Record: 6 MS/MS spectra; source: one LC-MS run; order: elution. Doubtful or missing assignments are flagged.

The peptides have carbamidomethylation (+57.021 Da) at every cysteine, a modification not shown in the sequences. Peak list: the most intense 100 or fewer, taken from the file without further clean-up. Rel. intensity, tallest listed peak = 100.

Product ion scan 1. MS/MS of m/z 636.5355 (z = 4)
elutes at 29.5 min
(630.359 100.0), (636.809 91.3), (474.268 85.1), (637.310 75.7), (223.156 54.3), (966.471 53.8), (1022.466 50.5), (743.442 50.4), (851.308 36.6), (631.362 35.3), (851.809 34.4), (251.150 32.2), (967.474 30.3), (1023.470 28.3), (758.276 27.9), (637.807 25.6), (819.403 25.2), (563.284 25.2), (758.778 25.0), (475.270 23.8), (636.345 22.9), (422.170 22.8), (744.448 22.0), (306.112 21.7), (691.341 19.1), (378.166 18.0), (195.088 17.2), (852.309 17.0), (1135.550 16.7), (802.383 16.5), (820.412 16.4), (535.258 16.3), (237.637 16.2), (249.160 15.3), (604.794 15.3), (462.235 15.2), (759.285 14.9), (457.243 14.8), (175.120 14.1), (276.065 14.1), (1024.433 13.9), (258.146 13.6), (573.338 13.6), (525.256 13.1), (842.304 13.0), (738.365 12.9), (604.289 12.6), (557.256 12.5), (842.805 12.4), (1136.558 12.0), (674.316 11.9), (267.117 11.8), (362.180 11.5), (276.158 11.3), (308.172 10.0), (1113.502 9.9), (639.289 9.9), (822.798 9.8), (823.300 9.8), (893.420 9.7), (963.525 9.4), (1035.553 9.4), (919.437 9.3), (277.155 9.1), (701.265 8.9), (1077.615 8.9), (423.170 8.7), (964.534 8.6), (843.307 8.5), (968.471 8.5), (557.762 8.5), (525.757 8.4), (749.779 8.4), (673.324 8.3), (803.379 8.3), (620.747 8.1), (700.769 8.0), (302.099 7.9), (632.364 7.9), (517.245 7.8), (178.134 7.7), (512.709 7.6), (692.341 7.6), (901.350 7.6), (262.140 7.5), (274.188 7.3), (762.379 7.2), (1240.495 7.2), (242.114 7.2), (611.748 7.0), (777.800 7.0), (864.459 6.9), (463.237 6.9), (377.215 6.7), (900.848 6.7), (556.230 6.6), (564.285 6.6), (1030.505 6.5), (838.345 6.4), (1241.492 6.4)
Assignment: TPYHHSDGESECDEGVLGVPTTR 0.99
Chemical formula: C105H159N31O41S | Bond coverage: 14 of 22 | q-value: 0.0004
Identified fragments: 175.120 = y1 | 377.215 = y3 | 474.268 = y4 | 237.637 = y4^2 | 573.338 = y5 | 630.359 = y6 | 743.442 = y7 | 838.345 = b7 | 512.709 = b9^2 | 556.230 = b10^2 | 1240.495 = b11 | 620.747 = b11^2 | 700.769 = b12^2 | 758.276 = b13^2 | 822.798 = b14^2 | 851.308 = b15^2 | 900.848 = b16^2 | 457.243 = y4-NH3 | 611.748 = b11-H2O^2 | 842.304 = b15-H2O^2 | 302.099 = int DGE | 475.270 = y4 isotope | 631.362 = y6 isotope | 632.364 = y6 2nd isotope | 701.265 = b12^2 isotope | 744.448 = y7 isotope | 758.778 = b13^2 isotope | 759.285 = b13^2 2nd isotope | 823.300 = b14^2 isotope | 842.805 = b15-H2O^2 isotope | 843.307 = b15-H2O^2 2nd isotope | 851.809 = b15^2 isotope | 852.309 = b15^2 2nd isotope | 901.350 = b16^2 isotope | 1241.492 = b11 isotope

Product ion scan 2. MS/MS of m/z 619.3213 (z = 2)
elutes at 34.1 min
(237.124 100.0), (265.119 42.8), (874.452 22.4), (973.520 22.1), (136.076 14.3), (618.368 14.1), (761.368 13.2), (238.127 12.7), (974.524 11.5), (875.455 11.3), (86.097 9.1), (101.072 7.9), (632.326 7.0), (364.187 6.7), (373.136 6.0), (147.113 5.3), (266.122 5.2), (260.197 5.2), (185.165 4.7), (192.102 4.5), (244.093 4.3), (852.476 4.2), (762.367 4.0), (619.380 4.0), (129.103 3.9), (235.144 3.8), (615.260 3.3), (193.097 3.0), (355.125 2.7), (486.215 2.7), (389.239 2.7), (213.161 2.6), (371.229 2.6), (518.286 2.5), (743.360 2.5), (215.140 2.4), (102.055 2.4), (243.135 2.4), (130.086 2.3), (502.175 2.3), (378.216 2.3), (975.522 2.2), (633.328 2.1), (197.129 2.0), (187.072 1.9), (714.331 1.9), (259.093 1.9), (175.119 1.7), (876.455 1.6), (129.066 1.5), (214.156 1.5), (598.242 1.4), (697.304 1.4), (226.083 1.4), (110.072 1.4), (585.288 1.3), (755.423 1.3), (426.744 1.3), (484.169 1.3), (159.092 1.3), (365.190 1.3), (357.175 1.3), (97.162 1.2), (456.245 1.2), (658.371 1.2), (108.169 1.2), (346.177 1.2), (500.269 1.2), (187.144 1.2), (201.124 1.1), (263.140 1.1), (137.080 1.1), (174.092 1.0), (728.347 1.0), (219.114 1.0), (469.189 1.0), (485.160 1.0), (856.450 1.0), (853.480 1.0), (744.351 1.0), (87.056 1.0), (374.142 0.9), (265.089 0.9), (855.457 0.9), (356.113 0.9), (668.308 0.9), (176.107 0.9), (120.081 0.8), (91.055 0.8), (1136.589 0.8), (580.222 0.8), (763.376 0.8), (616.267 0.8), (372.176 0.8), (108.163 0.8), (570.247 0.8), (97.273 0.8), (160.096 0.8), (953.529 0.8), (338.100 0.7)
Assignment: TYVLENEELK 0.99
Chemical formula: C55H88N12O20 | Bond coverage: 9 of 9 | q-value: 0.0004
Identified fragments: 147.113 = y1 | 260.197 = y2 | 389.239 = y3 | 518.286 = y4 | 632.326 = y5 | 761.368 = y6 | 874.452 = y7 | 973.520 = y8 | 1136.589 = y9 | 265.119 = b2 | 364.187 = b3 | 129.103 = y1-H2O | 130.086 = y1-NH3 | 371.229 = y3-H2O | 500.269 = y4-H2O | 743.360 = y6-H2O | 856.450 = y7-H2O | 346.177 = b3-H2O | 237.124 = a2 | 185.165 = int VL-CO | 213.161 = int VL | 215.140 = int LE-CO | 226.083 = int EN-H2O | 235.144 = int YV-CO | 243.135 = int LE | 244.093 = int EN | 259.093 = int EE | 263.140 = int YV | 355.125 = int ENE-H2O | 357.175 = int LEN | 372.176 = int EEL | 373.136 = int ENE | 456.245 = int VLEN | 502.175 = int ENEE | 86.097 = imm L/I | 87.056 = imm N | 102.055 = imm E | 136.076 = imm Y | 137.080 = imm Y isotope | 238.127 = a2 isotope | 266.122 = b2 isotope | 365.190 = b3 isotope | 374.142 = int ENE isotope | 633.328 = y5 isotope | 762.367 = y6 isotope | 763.376 = y6 2nd isotope | 875.455 = y7 isotope | 876.455 = y7 2nd isotope | 974.524 = y8 isotope | 975.522 = y8 2nd isotope

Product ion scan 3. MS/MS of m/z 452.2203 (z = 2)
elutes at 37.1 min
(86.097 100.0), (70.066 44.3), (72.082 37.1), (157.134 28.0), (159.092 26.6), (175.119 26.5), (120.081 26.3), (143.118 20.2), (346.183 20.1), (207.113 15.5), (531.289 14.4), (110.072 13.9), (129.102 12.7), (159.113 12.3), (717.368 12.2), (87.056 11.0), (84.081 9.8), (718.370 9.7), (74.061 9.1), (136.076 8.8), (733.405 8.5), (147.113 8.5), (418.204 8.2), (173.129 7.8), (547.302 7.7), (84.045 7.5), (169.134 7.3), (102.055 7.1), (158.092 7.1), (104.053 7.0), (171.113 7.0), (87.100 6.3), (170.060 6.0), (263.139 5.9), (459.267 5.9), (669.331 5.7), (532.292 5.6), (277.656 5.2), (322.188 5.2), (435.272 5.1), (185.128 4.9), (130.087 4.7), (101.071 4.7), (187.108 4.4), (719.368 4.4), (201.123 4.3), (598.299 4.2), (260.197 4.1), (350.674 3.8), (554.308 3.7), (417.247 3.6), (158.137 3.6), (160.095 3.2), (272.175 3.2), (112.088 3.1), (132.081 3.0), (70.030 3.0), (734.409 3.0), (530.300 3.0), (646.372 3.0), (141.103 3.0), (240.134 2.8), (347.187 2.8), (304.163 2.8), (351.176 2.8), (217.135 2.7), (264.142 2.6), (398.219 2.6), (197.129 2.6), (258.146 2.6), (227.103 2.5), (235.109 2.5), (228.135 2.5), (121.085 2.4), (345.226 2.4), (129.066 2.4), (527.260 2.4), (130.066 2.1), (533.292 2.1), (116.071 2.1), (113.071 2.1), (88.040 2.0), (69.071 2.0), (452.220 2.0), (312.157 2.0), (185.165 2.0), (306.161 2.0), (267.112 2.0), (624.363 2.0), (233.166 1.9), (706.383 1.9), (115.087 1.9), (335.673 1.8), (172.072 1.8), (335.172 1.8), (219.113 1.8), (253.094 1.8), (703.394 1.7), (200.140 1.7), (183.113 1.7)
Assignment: SFDHLER 0.55
Identified fragments: 175.119 = y1 | 304.163 = y2 | 417.247 = y3 | 554.308 = y4 | 277.656 = y4^2 | 669.331 = y5 | 335.172 = y5^2 | 235.109 = b2 | 158.092 = y1-NH3 | 207.113 = a2 | 452.220 = prec^2 | 84.045 = imm E-H2O | 86.097 = imm L/I | 88.040 = imm D | 102.055 = imm E | 110.072 = imm H | 112.088 = imm R-NH3 | 120.081 = imm F | 87.100 = imm L/I isotope | 121.085 = imm F isotope

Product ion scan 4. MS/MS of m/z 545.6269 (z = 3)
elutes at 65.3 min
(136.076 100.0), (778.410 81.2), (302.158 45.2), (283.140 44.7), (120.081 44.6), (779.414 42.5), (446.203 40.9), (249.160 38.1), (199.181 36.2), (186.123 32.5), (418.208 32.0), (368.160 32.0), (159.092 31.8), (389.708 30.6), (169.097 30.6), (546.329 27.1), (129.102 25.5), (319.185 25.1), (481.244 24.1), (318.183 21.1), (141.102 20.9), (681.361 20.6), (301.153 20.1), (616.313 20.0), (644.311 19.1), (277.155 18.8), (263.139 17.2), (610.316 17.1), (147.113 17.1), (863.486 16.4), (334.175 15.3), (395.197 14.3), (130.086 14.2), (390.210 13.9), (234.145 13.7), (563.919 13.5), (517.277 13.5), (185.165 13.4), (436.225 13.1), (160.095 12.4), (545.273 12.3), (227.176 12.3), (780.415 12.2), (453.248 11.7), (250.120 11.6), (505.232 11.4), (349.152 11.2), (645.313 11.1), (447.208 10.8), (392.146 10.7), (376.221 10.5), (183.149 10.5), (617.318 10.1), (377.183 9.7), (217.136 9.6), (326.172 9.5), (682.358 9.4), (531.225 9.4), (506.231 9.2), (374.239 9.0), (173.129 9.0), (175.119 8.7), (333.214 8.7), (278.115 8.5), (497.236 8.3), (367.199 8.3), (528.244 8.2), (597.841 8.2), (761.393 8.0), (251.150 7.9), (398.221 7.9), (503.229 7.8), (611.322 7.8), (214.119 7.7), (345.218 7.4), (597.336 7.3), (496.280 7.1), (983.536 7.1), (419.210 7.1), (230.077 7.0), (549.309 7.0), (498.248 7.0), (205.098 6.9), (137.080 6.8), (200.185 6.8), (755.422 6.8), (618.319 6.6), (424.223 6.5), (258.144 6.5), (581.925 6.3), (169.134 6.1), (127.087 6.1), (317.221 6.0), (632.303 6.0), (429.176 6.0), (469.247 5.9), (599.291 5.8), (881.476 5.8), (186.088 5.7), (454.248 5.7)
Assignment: YIFGYIVPANYVSK as its M+1 isotope 0.99
Chemical formula: C81H116N16O20 | Bond coverage: 11 of 13 | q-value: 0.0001
Identified fragments: 147.113 = y1 | 234.145 = y2 | 333.214 = y3 | 496.280 = y4 | 610.316 = y5 | 681.361 = y6 | 778.410 = y7 | 389.708 = y7^2 | 277.155 = b2 | 424.223 = b3 | 481.244 = b4 | 644.311 = b5 | 129.102 = y1-H2O | 130.086 = y1-NH3 | 761.393 = y7-NH3 | 249.160 = a2 | 453.248 = a4 | 616.313 = a5 | 283.140 = int PAN | 318.183 = int IFG | 334.175 = int GYI | 349.152 = int ANY | 368.160 = int FGY | 376.221 = int YIV | 377.183 = int NYV | 446.203 = int PANY | 545.273 = int PANYV | 632.303 = int PANYVS | 120.081 = imm F | 136.076 = imm Y | 137.080 = imm Y isotope | 390.210 = y7^2 isotope | 447.208 = int PANY isotope | 454.248 = a4 isotope | 611.322 = y5 isotope | 617.318 = a5 isotope | 618.319 = a5 2nd isotope | 645.313 = b5 isotope | 682.358 = y6 isotope | 779.414 = y7 isotope | 780.415 = y7 2nd isotope

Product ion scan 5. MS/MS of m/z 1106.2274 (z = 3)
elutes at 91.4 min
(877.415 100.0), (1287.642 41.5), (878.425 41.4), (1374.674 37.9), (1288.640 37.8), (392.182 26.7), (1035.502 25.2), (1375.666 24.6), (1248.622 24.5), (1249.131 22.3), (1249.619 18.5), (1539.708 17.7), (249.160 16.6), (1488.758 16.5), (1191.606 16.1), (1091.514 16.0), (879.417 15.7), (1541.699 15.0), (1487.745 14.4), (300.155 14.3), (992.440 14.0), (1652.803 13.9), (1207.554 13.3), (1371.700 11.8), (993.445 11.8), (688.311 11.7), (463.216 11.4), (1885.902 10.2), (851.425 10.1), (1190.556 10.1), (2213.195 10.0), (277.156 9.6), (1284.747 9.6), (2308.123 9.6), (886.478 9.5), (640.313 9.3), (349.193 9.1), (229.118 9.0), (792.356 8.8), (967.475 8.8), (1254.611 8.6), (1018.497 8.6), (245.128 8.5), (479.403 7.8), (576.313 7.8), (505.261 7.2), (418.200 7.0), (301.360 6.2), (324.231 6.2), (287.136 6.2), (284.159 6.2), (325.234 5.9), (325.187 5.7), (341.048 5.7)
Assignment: YLDLAPFPPMHFIQSAISPVVDPNENFTR as its M+1 isotope 0.90
Chemical formula: C154H227N37O43S | Bond coverage: 11 of 28 | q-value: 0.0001
Identified fragments: 877.415 = y7 | 992.440 = y8 | 1091.514 = y9 | 1287.642 = y11 | 1374.674 = y12 | 1487.745 = y13 | 1248.622 = y22^2 | 277.156 = b2 | 392.182 = b3 | 505.261 = b4 | 576.313 = b5 | 1652.803 = b14-H2O | 249.160 = a2 | 229.118 = int LD | 245.128 = int PF | 284.159 = int SPV | 287.136 = int QSA | 300.155 = int DLA | 463.216 = int PPMH | 878.425 = y7 isotope | 993.445 = y8 isotope | 1249.131 = y22^2 isotope | 1288.640 = y11 isotope | 1375.666 = y12 isotope | 1488.758 = y13 isotope

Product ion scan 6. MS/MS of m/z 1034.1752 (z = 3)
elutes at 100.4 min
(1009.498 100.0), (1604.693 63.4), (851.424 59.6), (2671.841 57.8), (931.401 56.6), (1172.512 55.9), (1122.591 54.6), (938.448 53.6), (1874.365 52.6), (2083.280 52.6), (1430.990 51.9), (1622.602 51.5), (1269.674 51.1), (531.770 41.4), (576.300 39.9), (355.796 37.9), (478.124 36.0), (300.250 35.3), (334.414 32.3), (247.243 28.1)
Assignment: GMGSQQDQVQIDTTDILFIASGAFSNLDK as its M+1 isotope 0.90
Chemical formula: C133H211N35O48S | Bond coverage: 8 of 28 | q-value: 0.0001
Identified fragments: 576.300 = y5 | 851.424 = y8 | 938.448 = y9 | 1009.498 = y10 | 1122.591 = y11 | 1269.674 = y12 | 931.401 = b9 | 1604.693 = b15

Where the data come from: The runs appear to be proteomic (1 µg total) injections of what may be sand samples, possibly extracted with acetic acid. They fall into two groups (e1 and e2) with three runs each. The digest was prepared with trypsin. The peptide ions were fragmented by HCD.